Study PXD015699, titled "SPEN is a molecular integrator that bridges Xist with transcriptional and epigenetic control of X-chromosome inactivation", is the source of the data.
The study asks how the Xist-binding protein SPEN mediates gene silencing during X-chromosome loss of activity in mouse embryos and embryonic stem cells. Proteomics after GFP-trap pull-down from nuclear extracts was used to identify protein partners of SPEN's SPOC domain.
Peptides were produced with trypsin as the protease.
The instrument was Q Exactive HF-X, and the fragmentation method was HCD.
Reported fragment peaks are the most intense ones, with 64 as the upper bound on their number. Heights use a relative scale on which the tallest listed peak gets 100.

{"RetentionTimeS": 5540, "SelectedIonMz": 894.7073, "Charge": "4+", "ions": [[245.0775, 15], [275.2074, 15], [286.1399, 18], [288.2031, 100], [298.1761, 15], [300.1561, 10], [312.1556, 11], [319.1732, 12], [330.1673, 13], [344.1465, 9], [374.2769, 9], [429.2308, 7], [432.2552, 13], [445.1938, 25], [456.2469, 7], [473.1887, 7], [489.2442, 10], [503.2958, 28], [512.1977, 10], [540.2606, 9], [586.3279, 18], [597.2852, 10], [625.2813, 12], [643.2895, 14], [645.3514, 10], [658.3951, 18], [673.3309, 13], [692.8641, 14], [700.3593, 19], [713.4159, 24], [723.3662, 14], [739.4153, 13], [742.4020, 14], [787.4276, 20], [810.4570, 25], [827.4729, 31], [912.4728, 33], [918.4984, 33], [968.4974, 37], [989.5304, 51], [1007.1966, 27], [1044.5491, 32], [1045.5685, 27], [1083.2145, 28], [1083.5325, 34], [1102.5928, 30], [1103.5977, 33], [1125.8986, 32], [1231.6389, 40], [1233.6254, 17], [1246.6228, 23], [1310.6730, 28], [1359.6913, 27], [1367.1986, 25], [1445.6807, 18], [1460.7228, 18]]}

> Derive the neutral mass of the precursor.
First m/z − 1.00728, then × 4: 3574.800 Da.

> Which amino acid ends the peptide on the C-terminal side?
That is lysine (K).

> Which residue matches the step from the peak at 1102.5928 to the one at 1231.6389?
Measured gap 129.0461 versus residue mass 129.0426: a match to glutamate (E).

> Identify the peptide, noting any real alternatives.
TVEDLDGLIQQIYRDQDLTQEIAMEHFVKK
Probability correct: 99%

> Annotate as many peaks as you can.
275.21	y2+
374.28	y3+
658.40	y5+
918.50	y7+
989.53	y8+
1102.59	y9+
1231.64	y10+
1359.69	y11+
787.43	y13++
1044.55	y17++
1246.62	y20++
1310.67	y21++
1367.20	y22++
968.50	y24+++
1125.90	y28+++
330.17	b3+
445.19	b4+
312.16	b3-H2O+
540.26	b5-H2O+
286.14	int. LDG
344.15	int. VED
473.19	int. EDLD
1103.60	y9+ isotope

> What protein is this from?
A-kinase anchor protein 8-like (Akap8l, Q9R0L7), residues 450 to 479.